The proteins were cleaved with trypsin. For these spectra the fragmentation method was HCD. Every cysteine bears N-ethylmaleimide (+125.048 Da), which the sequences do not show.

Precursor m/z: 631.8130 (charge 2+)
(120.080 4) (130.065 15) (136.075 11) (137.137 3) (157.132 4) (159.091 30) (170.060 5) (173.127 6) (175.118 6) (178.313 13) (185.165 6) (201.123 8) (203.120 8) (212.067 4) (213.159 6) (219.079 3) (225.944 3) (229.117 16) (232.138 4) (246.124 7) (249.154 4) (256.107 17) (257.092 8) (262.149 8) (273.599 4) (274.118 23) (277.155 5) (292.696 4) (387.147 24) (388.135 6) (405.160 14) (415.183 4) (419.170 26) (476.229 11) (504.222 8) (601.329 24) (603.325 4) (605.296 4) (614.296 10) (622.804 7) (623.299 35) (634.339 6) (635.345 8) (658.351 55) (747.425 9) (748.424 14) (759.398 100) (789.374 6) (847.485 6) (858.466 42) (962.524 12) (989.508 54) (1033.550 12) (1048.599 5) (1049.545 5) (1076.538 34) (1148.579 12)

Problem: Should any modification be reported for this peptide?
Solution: No modification to report.

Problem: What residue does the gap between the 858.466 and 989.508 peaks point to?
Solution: The separation is 131.042, consistent with methionine (M) at residue mass 131.040.

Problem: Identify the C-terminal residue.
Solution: It is arginine (R).

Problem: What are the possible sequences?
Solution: WSMVTGPIESR
Conf.: 99%

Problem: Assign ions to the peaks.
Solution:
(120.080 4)[none] (130.065 15)[none] (136.075 11)[none] (137.137 3)[none] (157.132 4)[none] (159.091 30)[Imm-W] (170.060 5)[none] (173.127 6)[internal-VT-CO] (175.118 6)[y1] (178.313 13)[none] (185.165 6)[none] (201.123 8)[internal-VT] (203.120 8)[none] (212.067 4)[none] (213.159 6)[none] (219.079 3)[internal-SM] (225.944 3)[none] (229.117 16)[none] (232.138 4)[none] (246.124 7)[a2] (249.154 4)[none] (256.107 17)[b2-H2O] (257.092 8)[none] (262.149 8)[y2] (273.599 4)[none] (274.118 23)[b2] (277.155 5)[none] (292.696 4)[none] (387.147 24)[b3-H2O] (388.135 6)[none] (405.160 14)[b3] (415.183 4)[none] (419.170 26)[none] (476.229 11)[a4] (504.222 8)[b4] (601.329 24)[y5] (603.325 4)[none] (605.296 4)[none] (614.296 10)[none] (622.804 7)[precursor-H2O²⁺] (623.299 35)[precursor-NH3²⁺] (634.339 6)[none] (635.345 8)[none] (658.351 55)[y6] (747.425 9)[none] (748.424 14)[none] (759.398 100)[y7] (789.374 6)[none] (847.485 6)[none] (858.466 42)[y8] (962.524 12)[none] (989.508 54)[y9] (1033.550 12)[none] (1048.599 5)[none] (1049.545 5)[none] (1076.538 34)[y10] (1148.579 12)[none]

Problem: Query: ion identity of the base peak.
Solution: The peak at m/z 759.398 is the ion y7, which here means the last 7 residues (TGPIESR), charge 1+.